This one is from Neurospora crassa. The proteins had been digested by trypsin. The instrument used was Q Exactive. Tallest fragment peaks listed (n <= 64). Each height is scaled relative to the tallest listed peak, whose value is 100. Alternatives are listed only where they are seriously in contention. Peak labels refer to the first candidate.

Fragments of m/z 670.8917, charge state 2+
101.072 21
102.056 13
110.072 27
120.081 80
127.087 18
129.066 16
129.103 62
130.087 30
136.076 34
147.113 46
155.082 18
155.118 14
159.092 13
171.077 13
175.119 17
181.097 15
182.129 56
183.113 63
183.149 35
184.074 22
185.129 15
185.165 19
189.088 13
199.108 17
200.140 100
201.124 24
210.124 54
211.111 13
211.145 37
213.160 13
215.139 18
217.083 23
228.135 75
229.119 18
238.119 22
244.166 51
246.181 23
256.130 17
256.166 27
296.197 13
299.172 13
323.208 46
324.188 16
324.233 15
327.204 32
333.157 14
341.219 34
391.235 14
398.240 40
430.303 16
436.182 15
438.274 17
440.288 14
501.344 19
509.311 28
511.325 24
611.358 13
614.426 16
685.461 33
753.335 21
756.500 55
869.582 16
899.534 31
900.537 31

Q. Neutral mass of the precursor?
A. 1339.769 Da, from (m/z − 1.00728) × 2.

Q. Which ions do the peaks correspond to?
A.
147.113,y1+ +K
246.181,y2+ +V
430.303,y4+ +AL
501.344,y5+ +A
614.426,y6+ +I
685.461,y7+ +A
756.500,y8+ +A
869.582,y9+ +L
217.083,b2+ +TD
129.103,y1-H2O+
130.087,y1-NH3+
611.358,y13-H2O++
189.088,a2+

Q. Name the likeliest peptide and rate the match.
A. TDGPTLAAIAALVK, almost certain

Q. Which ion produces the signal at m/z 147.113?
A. At m/z 147.113: y1+, corresponding to the last residue (K), charge 1+.

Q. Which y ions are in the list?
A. y1, y2, y4, y5, y6, y7, y8 and y9.